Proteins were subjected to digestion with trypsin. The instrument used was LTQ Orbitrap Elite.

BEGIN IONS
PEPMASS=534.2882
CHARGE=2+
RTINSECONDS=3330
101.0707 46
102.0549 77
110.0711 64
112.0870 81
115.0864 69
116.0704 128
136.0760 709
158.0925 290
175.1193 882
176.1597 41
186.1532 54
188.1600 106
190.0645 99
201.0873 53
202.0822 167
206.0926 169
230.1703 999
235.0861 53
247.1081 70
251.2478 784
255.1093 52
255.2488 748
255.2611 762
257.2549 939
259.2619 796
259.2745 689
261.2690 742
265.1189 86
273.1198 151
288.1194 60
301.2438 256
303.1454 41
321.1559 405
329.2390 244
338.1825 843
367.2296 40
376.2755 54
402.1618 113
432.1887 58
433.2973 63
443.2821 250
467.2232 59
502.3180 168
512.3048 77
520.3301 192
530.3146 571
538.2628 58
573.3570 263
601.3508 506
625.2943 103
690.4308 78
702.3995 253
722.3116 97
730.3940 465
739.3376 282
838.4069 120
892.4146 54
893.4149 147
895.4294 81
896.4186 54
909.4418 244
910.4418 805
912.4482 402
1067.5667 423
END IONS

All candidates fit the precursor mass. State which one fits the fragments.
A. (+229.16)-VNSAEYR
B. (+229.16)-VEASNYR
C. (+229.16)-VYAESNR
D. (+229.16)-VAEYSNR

Selected: A, (+229.16)-VNSAEYR. Looking at matched b and y ions, we get 11 for A, 5 for B, 3 for C and 3 for D.

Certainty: 99%
Assigned peaks:
y1	175.1193
y2	338.1825
y3	467.2232
y4	538.2628
y5	625.2943
y6	739.3376
b1	329.2390
b2	443.2821
b3	530.3146
b4	601.3508
b5	730.3940
y1-NH3	158.0925
y2-NH3	321.1559
y6-NH3	722.3116
b3-H2O	512.3048
a1	301.2438
a3	502.3180
a4	573.3570
a5	702.3995
precursor	1067.5667
internal-NSA-H2O	255.1093
internal-NSA	273.1198
internal-SAE	288.1194
internal-NSAE	402.1618
imm E	102.0549
imm R-NH3	112.0870
imm Y	136.0760
tag ion	230.1703